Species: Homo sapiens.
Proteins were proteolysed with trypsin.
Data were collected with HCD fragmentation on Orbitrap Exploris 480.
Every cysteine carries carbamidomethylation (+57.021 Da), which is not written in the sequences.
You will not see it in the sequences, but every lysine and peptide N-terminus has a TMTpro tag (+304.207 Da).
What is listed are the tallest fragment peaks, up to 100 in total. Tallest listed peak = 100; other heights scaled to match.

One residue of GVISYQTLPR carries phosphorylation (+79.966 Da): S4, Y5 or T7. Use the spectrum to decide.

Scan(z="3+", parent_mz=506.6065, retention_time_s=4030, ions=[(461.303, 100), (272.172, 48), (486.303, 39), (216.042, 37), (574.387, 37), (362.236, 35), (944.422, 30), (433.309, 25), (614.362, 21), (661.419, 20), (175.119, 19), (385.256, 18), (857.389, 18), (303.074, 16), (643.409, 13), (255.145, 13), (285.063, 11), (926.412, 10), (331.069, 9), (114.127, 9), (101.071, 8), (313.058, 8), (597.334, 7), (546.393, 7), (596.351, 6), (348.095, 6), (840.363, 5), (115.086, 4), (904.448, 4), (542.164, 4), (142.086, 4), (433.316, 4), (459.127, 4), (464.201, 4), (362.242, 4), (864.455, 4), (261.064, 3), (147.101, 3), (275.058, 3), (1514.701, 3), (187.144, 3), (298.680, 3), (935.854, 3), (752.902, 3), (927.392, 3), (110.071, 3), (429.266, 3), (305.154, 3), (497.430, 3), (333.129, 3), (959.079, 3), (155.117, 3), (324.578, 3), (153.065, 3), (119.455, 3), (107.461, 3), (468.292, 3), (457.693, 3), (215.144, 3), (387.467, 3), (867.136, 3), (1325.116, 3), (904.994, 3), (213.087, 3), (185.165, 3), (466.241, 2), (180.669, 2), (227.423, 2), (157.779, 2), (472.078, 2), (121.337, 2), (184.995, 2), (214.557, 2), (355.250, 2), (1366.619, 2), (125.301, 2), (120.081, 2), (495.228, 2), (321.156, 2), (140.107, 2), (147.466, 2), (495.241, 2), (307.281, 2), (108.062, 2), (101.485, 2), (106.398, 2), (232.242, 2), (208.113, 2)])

The fragment evidence, b4+ at 661.419 and y6+ at 857.389, agrees with Y5 but not with S4. Y5 accounts for y4+ at 486.303, y5+ at 614.362 and b5+ at 904.448, which T7 cannot do. The location is Y5: GVISY[Phospho]QTLPR.

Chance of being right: 99%
Matched peaks:
ion	m/z
b2+	461.30
y2+	272.17
y4+	486.30
immonium Y(ph)	216.04
b3+	574.39
b1+	362.24
y7+	944.42
a2+	433.31
y5+	614.36
b4+	661.42
y1+	175.12
y3+	385.26
y6+	857.39
int SY[Phospho]-CO	303.07
b4-H2O+	643.41
y2-NH3+	255.15
y7-H2O+	926.41
int SY[Phospho]	331.07
immonium Q	101.07
int SY[Phospho]-H2O	313.06
y5-NH3+	597.33
a3+	546.39
y5-H2O+	596.35
y6-NH3+	840.36
b5+	904.45
int SY[Phospho]Q	459.13
y7-NH3++	464.20
y5-H2O++	298.68
y7-NH3+	927.39
y4-H2O+	468.29